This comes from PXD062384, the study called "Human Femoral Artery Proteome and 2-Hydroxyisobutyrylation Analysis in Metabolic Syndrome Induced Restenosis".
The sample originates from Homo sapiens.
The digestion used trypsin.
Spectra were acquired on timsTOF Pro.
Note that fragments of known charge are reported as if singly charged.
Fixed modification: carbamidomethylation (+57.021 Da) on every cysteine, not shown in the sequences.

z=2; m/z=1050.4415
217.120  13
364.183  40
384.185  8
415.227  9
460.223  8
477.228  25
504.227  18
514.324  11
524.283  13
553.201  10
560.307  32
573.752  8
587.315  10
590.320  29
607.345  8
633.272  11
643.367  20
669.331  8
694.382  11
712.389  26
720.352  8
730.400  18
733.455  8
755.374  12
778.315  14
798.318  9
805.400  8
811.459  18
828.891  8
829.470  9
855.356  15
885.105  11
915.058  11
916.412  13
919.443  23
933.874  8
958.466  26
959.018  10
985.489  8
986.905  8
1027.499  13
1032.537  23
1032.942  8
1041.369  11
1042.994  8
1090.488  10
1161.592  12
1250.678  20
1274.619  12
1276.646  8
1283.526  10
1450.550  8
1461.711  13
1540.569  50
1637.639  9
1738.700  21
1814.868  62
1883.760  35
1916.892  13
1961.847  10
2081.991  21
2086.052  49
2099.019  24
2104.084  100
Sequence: DKCPCCYGPLECPVFPT
Est. probability: 0.60
Also possible: -
Precursor neutral mass: 2098.868 Da
Annotation: [(217.120, "y2"), (364.183, "y3"), (560.307, "y5"), (720.352, "y6"), (933.874, "b15-NH3++"), (1041.369, "b8"), (1540.569, "b12"), (1637.639, "b13"), (1883.760, "b15")]